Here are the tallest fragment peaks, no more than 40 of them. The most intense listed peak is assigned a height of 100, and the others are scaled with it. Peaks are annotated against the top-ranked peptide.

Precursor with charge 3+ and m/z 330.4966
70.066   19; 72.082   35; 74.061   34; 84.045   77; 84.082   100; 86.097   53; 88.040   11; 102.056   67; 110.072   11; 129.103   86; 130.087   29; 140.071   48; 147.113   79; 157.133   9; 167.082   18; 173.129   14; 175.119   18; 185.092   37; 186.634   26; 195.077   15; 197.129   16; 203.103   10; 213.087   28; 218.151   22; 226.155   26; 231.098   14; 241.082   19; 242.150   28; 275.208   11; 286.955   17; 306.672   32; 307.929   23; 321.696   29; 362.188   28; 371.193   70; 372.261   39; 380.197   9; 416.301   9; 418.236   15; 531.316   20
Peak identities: [(147.113, "y1 +K"), (74.061, "y1²⁺"), (275.208, "y2 +K"), (372.261, "y3 +P"), (186.634, "y3²⁺"), (380.197, "y6²⁺ +EEE"), (231.098, "b2 +ET"), (129.103, "y1-H2O"), (130.087, "y1-NH3"), (242.150, "y4-H2O²⁺"), (306.672, "y5-H2O²⁺"), (371.193, "y6-H2O²⁺"), (213.087, "b2-H2O"), (102.056, "a1"), (203.103, "a2"), (70.066, "imm(P)"), (84.045, "imm(E-H2O)"), (84.082, "imm(K-NH3)")]
Hits:
* ETEEEPKK, probability 95%
Mods: none
Formula: C41H68N10O18
Theoretical neutral mass: 988.4713 Da
Bonds covered: 4 of 7
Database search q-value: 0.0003
Order taken from the database: E1-T2

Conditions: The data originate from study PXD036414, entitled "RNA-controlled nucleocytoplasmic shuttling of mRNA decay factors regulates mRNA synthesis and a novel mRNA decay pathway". The sample material stems from Saccharomyces cerevisiae. FLAG-tagged Xrn1 interactome affinity purified from yeast, separated by SDS-PAGE, in-gel trypsin digestion, LC-MS/MS on Q Exactive. The protease used was trypsin. Acquisition: HCD on Q Exactive.